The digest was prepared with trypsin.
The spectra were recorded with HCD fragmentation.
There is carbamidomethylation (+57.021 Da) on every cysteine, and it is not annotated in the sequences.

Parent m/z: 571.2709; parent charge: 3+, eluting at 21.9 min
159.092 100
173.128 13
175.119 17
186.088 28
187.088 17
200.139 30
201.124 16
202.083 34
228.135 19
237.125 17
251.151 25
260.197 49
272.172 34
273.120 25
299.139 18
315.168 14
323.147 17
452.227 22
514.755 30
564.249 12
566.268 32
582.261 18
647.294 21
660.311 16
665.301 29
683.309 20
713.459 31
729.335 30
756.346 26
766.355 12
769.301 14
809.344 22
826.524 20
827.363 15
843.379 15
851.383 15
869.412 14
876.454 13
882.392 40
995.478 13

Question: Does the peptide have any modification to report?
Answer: No modifications to list.

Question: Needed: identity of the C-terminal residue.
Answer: R, that is, arginine.

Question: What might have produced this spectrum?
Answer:
1. NLNHYNLNYNYNR (firm)

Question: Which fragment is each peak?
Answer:
y1: 175.119
a2: 200.139
b2: 228.135
y3: 452.227
y4: 566.268
y5: 729.335
b6: 756.346
y6: 843.379

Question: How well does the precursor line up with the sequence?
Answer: The m/z should be 571.2694 in theory, so the error is +2.7 ppm.